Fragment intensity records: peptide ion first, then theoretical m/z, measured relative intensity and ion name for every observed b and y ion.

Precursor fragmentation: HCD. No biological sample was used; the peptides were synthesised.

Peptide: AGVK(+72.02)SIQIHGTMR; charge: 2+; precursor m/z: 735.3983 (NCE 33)
175.119: 44% (y1); 228.134: 19% (b3); 306.159: 10% (y2)
407.207: 7% (y3); 428.250: 14% (b4); 464.229: 41% (y4)
601.287: 52% (y5); 621.835: 31% (y10²⁺); 714.372: 24% (y6)
842.430: 58% (y7); 955.514: 33% (y8); 1042.546: 100% (y9)
1242.662: 40% (y10)

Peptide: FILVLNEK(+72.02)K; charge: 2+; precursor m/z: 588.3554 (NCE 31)
147.113: 45% (y1); 261.160: 100% (b2); 347.229: 37% (y2)
352.203: 6% (y5²⁺); 374.244: 28% (b3); 473.312: 11% (b4)
476.271: 20% (y3); 590.314: 32% (y4); 703.398: 45% (y5)
802.467: 36% (y6); 915.551: 91% (y7); 1028.635: 9% (y8)

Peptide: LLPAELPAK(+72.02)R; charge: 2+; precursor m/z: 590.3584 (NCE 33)
175.119: 8% (y1); 227.175: 7% (b2); 375.235: 1% (y2)
446.272: 3% (y3); 477.274: 41% (y8²⁺); 524.308: 1% (b5)
533.816: 2% (y9²⁺); 543.325: 100% (y4); 656.409: 34% (y5)
785.452: 51% (y6); 856.489: 38% (y7); 953.541: 52% (y8)

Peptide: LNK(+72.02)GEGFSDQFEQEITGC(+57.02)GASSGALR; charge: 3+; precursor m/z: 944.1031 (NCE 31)
175.119: 100% (y1); 228.134: 22% (b2); 243.140: 15% (b4²⁺)
288.203: 12% (y2); 331.185: 3% (y7²⁺); 336.172: 3% (b6²⁺)
416.262: 15% (y4); 428.250: 49% (b3); 439.711: 39% (y9²⁺)
503.294: 12% (y5); 590.326: 53% (y6); 614.314: 12% (b5)
661.363: 27% (y7); 671.336: 2% (b6); 703.838: 3% (y14²⁺)
712.820: 5% (b12²⁺); 718.384: 65% (y8); 776.849: 5% (b13²⁺)
818.404: 43% (b7); 878.415: 22% (y9); 905.436: 5% (b8)
905.923: 10% (y17²⁺); 935.436: 43% (y10); 1020.463: 2% (b9)
1056.963: 2% (b18²⁺); 1148.522: 6% (b10); 1149.568: 12% (y12)
1208.024: 4% (b22²⁺); 1295.590: 3% (b11); 1406.669: 19% (y14)
1681.734: 2% (b14)

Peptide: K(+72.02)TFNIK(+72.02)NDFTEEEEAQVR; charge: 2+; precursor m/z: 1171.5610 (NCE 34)
175.119: 77% (y1); 274.187: 16% (y2); 302.171: 80% (b2)
402.246: 23% (y3); 449.239: 42% (b3); 473.283: 55% (y4)
563.282: 50% (b4); 602.326: 38% (y5); 676.366: 37% (b5)
731.368: 38% (y6); 860.411: 40% (y7); 989.453: 33% (y8)
1090.501: 66% (y9); 1237.570: 97% (y10); 1352.596: 56% (y11)
1466.639: 94% (y12); 1666.755: 100% (y13); 1779.840: 18% (y14)
1893.882: 6% (y15)

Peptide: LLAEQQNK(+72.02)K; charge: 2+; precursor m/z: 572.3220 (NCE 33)
147.113: 5% (y1); 227.175: 40% (b2); 298.213: 7% (b3)
347.229: 11% (y2); 359.198: 1% (y5²⁺); 423.719: 1% (y6²⁺)
427.255: 2% (b4); 459.238: 3% (y7²⁺); 461.272: 15% (y3)
515.780: 3% (y8²⁺); 555.314: 1% (b5); 589.330: 12% (y4)
717.389: 20% (y5); 797.415: 1% (b7); 846.432: 26% (y6)
917.469: 100% (y7); 997.531: 1% (b8); 1030.553: 14% (y8)

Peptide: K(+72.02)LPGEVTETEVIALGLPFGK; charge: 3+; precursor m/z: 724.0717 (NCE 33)
147.113: 8% (y1); 204.134: 16% (y2); 314.207: 5% (b2)
351.203: 7% (y3); 448.255: 100% (y4); 561.340: 12% (y5)
618.361: 54% (y6); 731.445: 25% (y7)

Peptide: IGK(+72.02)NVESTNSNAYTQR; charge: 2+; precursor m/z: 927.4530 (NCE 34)
175.119: 17% (y1); 303.178: 6% (y2); 371.229: 41% (b3)
404.225: 20% (y3); 485.272: 11% (b4); 567.289: 10% (y4)
584.340: 7% (b5); 638.326: 9% (y5); 752.369: 8% (y6)
839.401: 18% (y7); 840.397: 5% (b15²⁺); 953.444: 28% (y8)
1054.491: 31% (y9); 1141.523: 81% (y10); 1270.566: 100% (y11)
1369.634: 34% (y12); 1483.677: 34% (y13)

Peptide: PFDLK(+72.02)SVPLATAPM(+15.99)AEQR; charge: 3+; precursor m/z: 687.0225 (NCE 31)
175.119: 15% (y1); 252.132: 6% (y4²⁺); 303.178: 15% (y2)
325.650: 2% (y5²⁺); 337.181: 7% (b5²⁺); 360.155: 25% (b3)
374.176: 74% (y6²⁺); 380.697: 6% (b6²⁺); 409.695: 8% (y7²⁺)
430.232: 13% (b7²⁺); 432.220: 6% (y3); 460.219: 2% (y8²⁺)
473.239: 17% (b4); 478.758: 13% (b8²⁺); 503.257: 11% (y4)
535.300: 2% (b9²⁺); 552.279: 1% (y10²⁺); 570.819: 2% (b10²⁺)
600.806: 9% (y11²⁺); 621.342: 2% (b11²⁺); 650.293: 9% (y5)
656.861: 4% (b12²⁺); 673.356: 26% (b5); 747.345: 100% (y6)
760.388: 16% (b6); 814.424: 5% (b15²⁺); 818.383: 11% (y7)
859.456: 37% (b7); 919.430: 22% (y8); 956.509: 3% (b8)
990.467: 14% (y9); 1069.593: 6% (b9); 1103.551: 2% (y10)
1140.630: 2% (b10); 1200.604: 12% (y11)

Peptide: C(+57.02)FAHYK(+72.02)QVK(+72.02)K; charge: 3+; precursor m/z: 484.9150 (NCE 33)
147.113: 99% (y1); 347.229: 100% (y2); 446.297: 48% (y3)
537.801: 50% (y7²⁺); 573.319: 41% (y8²⁺); 646.854: 18% (y9²⁺)
774.472: 29% (y5); 937.535: 54% (y6)

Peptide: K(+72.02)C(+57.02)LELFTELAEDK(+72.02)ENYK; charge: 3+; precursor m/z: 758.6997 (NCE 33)
147.113: 16% (y1); 310.176: 20% (y2); 377.193: 2% (y5²⁺)
424.219: 31% (y3); 499.227: 4% (y7²⁺); 553.262: 27% (y4)
603.807: 5% (b9²⁺); 753.378: 43% (y5); 868.405: 62% (y6)
997.447: 84% (y7); 1068.484: 100% (y8); 1181.568: 29% (y9)
1310.611: 10% (y10); 1411.659: 5% (y11)

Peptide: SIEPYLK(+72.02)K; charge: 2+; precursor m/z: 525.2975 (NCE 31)
147.113: 37% (y1); 201.123: 100% (b2); 312.192: 7% (y4²⁺)
330.166: 13% (b3); 347.229: 59% (y2); 360.718: 14% (y5²⁺)
460.313: 35% (y3); 623.376: 31% (y4); 703.366: 26% (b6)
720.429: 99% (y5); 849.472: 30% (y6); 903.482: 1% (b7)

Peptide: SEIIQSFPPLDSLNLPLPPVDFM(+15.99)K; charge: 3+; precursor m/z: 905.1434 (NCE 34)
147.113: 7% (y1); 217.082: 42% (b2); 294.148: 6% (y2)
330.166: 48% (b3); 376.686: 5% (y6²⁺); 425.212: 30% (y7²⁺)
441.217: 8% (y3); 443.250: 13% (b4); 556.244: 8% (y4)
658.341: 6% (b6); 752.365: 15% (y6); 849.417: 100% (y7)
955.011: 6% (y17²⁺); 962.502: 6% (y8); 1059.554: 33% (y9)